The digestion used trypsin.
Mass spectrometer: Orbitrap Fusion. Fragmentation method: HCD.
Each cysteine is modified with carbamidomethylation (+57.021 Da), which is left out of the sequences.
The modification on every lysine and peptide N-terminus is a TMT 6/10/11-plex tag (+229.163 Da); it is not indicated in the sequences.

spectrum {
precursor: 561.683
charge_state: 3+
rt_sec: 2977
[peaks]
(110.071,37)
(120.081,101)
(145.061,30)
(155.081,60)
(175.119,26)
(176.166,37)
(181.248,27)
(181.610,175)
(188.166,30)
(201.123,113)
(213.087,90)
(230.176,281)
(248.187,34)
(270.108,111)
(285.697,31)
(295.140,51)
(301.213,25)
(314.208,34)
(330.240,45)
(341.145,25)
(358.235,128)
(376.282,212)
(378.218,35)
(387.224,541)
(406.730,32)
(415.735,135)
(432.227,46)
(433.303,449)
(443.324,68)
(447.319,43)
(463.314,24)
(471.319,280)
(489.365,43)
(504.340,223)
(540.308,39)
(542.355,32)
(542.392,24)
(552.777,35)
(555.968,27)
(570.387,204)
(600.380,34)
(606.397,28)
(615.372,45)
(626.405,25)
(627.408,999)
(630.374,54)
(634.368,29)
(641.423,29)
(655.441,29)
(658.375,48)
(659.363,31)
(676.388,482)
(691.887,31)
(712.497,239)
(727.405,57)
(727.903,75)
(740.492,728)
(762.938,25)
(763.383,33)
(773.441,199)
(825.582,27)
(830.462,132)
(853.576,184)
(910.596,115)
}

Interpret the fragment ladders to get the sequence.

The precursor ion (m/z 561.683, charge 3+) has a neutral mass of 1682.027 Da.

y-ion ladder, read starting at the C-terminus, from H2O plus a proton (19.018):
y1 376.282: +357.264 = K(+229.16)
y2 433.303: +57.021 = G
y3 504.340: +71.037 = A
y5 676.388: +172.048 = a gap consistent with D + G
y6 773.441: +97.053 = P
y7 830.462: +57.021 = G
What remains between the final y ion and the whole peptide (MH+)? 852.57 = an unassigned stretch

The b series goes from the N-terminus, and its starting value is a proton (1.007):
b ion 358.235: +357.228 = a gap consistent with Q, or A + G, after taking off the terminal +229.16
b ion 471.319: +113.084 = L/I
b ion 570.387: +99.068 = V
b ion 627.408: +57.021 = G
b ion 740.492: +113.084 = L/I
b ion 853.576: +113.084 = L/I
b ion 910.596: +57.020 = G

What the steps support is [gap 357.228]LVGLLGP[gap 172.048]AGK; they leave the rest open. L is written for L/I.

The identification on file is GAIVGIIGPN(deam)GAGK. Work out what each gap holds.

357.228 = (tmt)-GA (calculated 357.222)
172.048 = N(deam)G (calculated 172.048)
Whole peptide: calculated 1682.013 Da, measured 1682.027.

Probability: 90%
Peak identities:
- 155.081: internal-GP
- 213.087: internal-PN(deam)
- 270.108: internal-GPN(deam)
- 330.240: a2
- 341.145: internal-PN(deam)GA
- 358.235: b2
- 376.282: y1
- 387.224: y6++
- 415.735: y7++
- 433.303: y2
- 443.324: a3
- 471.319: b3
- 504.340: y3
- 542.392: a4
- 570.387: b4
- 627.408: b5
- 659.363: y5-NH3
- 676.388: y5
- 712.497: a6
- 740.492: b6
- 773.441: y6
- 825.582: a7
- 830.462: y7
- 853.576: b7
- 910.596: b8